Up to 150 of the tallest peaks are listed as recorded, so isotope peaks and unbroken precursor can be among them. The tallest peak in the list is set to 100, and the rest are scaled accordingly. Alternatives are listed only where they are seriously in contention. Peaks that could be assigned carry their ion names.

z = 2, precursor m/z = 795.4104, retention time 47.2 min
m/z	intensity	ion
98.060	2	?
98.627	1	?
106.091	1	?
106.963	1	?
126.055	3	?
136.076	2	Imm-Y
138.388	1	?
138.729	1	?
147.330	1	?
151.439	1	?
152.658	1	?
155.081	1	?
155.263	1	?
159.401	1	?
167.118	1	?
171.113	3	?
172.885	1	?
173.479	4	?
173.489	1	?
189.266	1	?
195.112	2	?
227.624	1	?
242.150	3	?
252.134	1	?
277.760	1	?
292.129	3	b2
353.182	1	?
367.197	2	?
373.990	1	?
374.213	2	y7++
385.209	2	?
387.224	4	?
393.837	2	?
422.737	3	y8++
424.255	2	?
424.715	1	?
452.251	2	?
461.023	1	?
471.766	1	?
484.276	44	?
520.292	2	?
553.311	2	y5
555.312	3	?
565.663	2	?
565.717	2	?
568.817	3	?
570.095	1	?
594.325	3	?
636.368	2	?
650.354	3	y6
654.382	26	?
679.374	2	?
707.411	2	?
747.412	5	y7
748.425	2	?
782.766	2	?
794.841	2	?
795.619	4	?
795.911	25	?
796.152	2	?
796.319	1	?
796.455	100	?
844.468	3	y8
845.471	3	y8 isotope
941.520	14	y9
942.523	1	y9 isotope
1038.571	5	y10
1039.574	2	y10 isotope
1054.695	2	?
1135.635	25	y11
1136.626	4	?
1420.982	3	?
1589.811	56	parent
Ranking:
1) YQYPPPPPPPPPSR, firm
Modified residues: none; Elemental formula: C77H108N18O19; Protein match: Probable ATP-dependent RNA helicase DDX17 (DDX17, Q92841); Protein positions: 715-728; Neutral mass: 1588.806 Da; Order taken from the database: Y1-Q2, P10-R14

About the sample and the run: The analysed material came from Homo sapiens. The sample: run type: fraction series; strain: SK-N-MC expressing HLA-A*02:01; material: cells; health: Ewing sarcoma; treatment: untreated; extract: HLA class I peptides (bb7.2 immunoprecipitation); fraction: 2. These are peptides measured without any protease digest. Measured on Orbitrap Fusion.